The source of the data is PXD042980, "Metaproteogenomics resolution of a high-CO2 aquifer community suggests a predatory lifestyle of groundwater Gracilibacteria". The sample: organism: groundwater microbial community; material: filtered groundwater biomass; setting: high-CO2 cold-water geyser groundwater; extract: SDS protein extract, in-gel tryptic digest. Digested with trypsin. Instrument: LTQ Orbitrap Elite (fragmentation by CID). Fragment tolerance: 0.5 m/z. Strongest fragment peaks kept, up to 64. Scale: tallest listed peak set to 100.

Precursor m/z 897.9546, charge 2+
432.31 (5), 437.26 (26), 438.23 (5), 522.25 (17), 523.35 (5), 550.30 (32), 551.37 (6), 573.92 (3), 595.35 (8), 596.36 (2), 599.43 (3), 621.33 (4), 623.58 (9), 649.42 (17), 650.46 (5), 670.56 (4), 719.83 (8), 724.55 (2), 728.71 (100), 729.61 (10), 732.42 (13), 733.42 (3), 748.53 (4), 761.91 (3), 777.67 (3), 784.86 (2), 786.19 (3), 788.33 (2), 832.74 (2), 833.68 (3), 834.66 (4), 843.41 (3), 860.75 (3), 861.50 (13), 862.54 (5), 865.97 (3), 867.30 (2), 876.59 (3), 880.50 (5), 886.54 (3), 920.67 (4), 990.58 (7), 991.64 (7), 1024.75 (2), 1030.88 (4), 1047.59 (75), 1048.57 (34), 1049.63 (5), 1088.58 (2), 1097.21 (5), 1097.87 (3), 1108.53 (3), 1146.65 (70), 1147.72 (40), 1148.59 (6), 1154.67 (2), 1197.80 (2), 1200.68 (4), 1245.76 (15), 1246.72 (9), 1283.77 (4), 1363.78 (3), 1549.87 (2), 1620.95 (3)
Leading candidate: [Gln->pyro-Glu]-QLDPLVVGEEHYSVAR
Est. probability: 99%
Modifications: cyclisation to pyroglutamate on the N-terminus
Elemental formula: C80H123N21O26
Mass error: -0.1 ppm
Share of listed intensity explained: 81%
Bonds covered: 12 of 15
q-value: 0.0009
Neutral mass: 1793.895 Da
Residues the ladder does not order: Q1-D3, S13-V14
Peaks accounted for:
mz,ion
432.31,y4
437.26,b4
438.23,b4 iso1
522.25,a5
550.30,b5
551.37,b5 iso1
573.92,y10²⁺
595.35,y5
596.36,y5 iso1
621.33,a6
623.58,y11²⁺
649.42,b6
650.46,b6 iso1
728.71,y13²⁺
732.42,y6
733.42,y6 iso1
748.53,b7
843.41,y7-H2O
861.50,y7
862.54,y7 iso1
990.58,y8
1047.59,y9
1048.57,y9 iso1
1146.65,y10
1147.72,y10 iso1
1200.68,b11
1245.76,y11
1246.72,y11 iso1
1363.78,b12
1549.87,b14
1620.95,b15